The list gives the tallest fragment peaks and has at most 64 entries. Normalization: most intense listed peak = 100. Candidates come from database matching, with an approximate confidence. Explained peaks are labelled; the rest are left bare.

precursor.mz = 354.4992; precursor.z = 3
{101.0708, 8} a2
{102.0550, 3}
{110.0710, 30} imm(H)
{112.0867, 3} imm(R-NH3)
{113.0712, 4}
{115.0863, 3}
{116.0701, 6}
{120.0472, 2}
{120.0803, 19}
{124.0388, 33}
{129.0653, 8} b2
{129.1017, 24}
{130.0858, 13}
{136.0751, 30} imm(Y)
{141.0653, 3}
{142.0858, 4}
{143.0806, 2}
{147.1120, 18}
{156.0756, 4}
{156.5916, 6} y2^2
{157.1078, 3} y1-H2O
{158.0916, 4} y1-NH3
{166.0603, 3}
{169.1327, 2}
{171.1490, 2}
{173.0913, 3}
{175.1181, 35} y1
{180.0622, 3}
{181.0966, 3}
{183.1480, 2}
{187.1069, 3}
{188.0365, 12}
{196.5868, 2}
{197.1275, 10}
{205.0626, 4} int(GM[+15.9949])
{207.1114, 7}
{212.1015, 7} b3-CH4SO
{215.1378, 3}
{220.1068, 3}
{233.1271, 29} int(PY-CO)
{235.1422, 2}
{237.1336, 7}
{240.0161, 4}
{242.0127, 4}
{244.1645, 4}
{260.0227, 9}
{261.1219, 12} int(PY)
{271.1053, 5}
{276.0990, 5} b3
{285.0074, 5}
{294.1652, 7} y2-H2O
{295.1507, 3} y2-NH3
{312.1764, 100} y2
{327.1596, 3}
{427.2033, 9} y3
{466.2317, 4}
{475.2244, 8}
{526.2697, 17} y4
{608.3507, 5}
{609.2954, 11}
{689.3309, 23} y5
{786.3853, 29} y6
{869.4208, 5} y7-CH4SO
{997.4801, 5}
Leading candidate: AGM[+15.9949]PYVDHR
Posterior probability: 0.99
Modifications: oxidation on M3
Calculated mass: 1060.4760 Da
Precursor mass error: -0.2 ppm
Bond coverage: 7 of 8

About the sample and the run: The proteins underwent trypsin digestion. The peptides were measured on Q Exactive. Processing: isotope clusters collapsed and converted to charge 1; other peaks left as measured.